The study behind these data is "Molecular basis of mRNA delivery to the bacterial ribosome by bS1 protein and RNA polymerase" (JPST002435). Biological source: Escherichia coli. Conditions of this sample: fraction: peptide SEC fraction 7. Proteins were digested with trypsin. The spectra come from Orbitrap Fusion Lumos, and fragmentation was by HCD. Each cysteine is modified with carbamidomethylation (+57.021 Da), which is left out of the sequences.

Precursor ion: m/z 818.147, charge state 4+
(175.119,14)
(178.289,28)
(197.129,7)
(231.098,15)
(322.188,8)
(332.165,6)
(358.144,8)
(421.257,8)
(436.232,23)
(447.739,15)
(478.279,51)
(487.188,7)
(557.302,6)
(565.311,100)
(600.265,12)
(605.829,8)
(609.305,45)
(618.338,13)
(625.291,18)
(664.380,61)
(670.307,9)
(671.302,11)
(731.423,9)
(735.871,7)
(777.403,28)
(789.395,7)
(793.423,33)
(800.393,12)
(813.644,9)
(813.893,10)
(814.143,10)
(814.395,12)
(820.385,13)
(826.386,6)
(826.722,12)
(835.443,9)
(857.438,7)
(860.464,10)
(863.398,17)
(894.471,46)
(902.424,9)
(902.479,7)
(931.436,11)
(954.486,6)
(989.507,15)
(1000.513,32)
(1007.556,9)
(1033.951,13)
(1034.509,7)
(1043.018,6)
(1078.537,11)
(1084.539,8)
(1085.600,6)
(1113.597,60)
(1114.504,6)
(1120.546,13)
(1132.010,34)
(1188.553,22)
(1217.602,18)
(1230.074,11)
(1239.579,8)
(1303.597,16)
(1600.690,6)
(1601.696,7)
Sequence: none found